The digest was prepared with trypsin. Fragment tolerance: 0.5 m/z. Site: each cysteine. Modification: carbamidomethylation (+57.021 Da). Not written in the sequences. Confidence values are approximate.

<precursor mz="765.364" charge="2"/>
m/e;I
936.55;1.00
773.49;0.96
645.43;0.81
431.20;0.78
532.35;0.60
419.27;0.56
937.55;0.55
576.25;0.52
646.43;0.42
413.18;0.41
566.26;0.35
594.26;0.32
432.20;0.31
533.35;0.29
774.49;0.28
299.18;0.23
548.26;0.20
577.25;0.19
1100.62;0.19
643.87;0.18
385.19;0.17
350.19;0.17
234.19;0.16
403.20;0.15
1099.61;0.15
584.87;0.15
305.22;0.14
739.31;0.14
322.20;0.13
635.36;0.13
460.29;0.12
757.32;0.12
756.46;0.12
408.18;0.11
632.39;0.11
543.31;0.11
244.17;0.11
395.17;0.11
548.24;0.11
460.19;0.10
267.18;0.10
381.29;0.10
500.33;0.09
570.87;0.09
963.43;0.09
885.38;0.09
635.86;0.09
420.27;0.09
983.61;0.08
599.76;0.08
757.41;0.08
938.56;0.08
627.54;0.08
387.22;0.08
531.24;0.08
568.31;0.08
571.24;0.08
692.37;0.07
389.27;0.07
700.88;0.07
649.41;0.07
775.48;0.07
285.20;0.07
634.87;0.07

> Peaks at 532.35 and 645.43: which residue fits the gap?
Measured gap 113.08 versus residue mass 113.08: a match to leucine or isoleucine (L/I).

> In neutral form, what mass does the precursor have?
Computed: 1528.713 Da. Method: (m/z − 1.00728) × 2.

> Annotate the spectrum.
y2 234.19, y3 305.22, y7^2 387.22, a3 403.20, b3-18 413.18, y4 419.27, y4+i 420.27, b3 431.20, b3+i 432.20, y5 532.35, y5+i 533.35, a4 566.26, b4-18 576.25, b4-18+i 577.25, b4 594.26, y6 645.43, y6+i 646.43, y11^2 700.88, b5-18 739.31, b5 757.32, y7 773.49, y7+i 774.49, b6 885.38, y8 936.55, y8+i 937.55, y9 1099.61

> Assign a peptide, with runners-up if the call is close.
EDWYYQLINASK
Confidence in the match: 0.99

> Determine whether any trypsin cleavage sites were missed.
None.

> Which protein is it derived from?
Nucleus-vacuole junction protein 2 (NVJ2, Q06833), residues 255 to 266.

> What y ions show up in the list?
y2, y3, y4, y5, y6, y7, y8, y9 and y11.

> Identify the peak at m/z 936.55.
m/z 936.55 represents y8, namely the last 8 residues (YQLINASK), charge 1+.